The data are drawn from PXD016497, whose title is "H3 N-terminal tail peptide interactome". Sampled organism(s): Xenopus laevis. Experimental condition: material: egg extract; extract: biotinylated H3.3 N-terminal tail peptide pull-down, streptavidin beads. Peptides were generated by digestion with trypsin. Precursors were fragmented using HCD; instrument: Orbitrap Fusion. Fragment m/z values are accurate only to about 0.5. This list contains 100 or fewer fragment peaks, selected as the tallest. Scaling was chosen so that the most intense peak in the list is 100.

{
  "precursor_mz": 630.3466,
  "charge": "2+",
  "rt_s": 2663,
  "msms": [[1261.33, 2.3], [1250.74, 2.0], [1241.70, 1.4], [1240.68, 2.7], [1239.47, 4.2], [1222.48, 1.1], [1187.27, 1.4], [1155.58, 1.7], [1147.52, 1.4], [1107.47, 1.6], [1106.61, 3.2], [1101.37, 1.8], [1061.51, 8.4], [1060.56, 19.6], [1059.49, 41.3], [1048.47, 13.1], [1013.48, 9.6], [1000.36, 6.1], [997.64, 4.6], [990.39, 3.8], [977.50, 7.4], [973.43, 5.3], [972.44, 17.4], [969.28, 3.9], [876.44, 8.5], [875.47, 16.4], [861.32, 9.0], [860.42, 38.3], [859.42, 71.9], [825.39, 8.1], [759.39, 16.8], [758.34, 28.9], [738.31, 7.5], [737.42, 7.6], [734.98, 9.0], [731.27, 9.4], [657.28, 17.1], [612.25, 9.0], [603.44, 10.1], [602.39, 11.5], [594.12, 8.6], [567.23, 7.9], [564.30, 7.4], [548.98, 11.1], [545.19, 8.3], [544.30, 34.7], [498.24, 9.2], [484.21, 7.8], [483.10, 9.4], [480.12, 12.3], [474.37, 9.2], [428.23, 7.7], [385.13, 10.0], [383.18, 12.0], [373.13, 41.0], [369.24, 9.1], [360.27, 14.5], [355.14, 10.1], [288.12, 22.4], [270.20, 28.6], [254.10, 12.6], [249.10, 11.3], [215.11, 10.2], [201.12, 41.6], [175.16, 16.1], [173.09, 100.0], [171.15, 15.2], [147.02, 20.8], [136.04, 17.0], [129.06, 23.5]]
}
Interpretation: SLSITTLGNPEK (99%)
Mods: none
Molecular formula: C54H94N14O20
Theoretical neutral mass: 1258.6769 Da
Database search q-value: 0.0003
Neutral mass: 1258.679 Da
Identified fragments: a_2 (173.09); y_8 (859.42); b_2 (201.12); y_10 (1059.49); y_3 (373.13); y_8+i (860.42); y_5 (544.30); y_7 (758.34); b_3-18 (270.20); y_1-18 (129.06); b_3 (288.12); y_1 (147.02); y_10+i (1060.56); y_9 (972.44); y_6 (657.28); y_7+i (759.39); b_4-18 (383.18); y_3-18 (355.14); y_5+i (545.19); y_9+i (973.43); y_11-17 (1155.58)